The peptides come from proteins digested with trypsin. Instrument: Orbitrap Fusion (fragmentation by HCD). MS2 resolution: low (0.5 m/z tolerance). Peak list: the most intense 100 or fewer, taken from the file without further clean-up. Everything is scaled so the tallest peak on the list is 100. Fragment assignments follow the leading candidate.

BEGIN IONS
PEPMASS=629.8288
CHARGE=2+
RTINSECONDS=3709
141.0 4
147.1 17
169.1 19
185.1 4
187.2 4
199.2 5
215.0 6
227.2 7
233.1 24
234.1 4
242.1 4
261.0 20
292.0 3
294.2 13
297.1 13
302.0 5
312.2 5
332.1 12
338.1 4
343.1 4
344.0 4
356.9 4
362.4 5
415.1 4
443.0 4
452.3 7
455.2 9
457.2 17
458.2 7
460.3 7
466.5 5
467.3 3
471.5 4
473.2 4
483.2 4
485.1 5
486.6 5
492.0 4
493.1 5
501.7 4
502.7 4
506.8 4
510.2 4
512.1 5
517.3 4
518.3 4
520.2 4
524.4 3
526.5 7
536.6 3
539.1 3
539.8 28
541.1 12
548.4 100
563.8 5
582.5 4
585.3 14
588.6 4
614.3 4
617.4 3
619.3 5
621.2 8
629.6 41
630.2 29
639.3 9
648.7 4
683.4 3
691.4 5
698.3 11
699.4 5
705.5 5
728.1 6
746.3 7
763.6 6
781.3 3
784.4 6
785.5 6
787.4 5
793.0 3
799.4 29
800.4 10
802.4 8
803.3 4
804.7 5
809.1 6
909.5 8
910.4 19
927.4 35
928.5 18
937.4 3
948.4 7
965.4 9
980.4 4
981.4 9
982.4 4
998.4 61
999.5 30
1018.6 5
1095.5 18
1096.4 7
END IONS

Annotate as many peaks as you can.
y1 = 147.1 | y2 = 294.2 | y3 = 457.2 | y4 = 585.3 | y5 = 698.3 | y6 = 799.4 | y7 = 927.4 | y8 = 998.4 | y9(2+) = 548.4 | b2 = 261.0 | b3 = 332.1 | b4 = 460.3 | b7 = 802.4 | b8 = 965.4 | y7-18 = 909.5 | y7-17 = 910.4 | y7-18(2+) = 455.2 | y8-17 = 981.4 | b7-18 = 784.4 | b8-17 = 948.4 | a2 = 233.1 | y9 or b9-17 = 1095.5 | y3 13C = 458.2 | y5 13C = 699.4 | y6 13C = 800.4 | b7 13C = 803.3 | y7 13C = 928.5 | y8-17 13C = 982.4 | y8 13C = 999.5

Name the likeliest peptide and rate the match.
YPAQTLQYFK
Estimated confidence: 0.99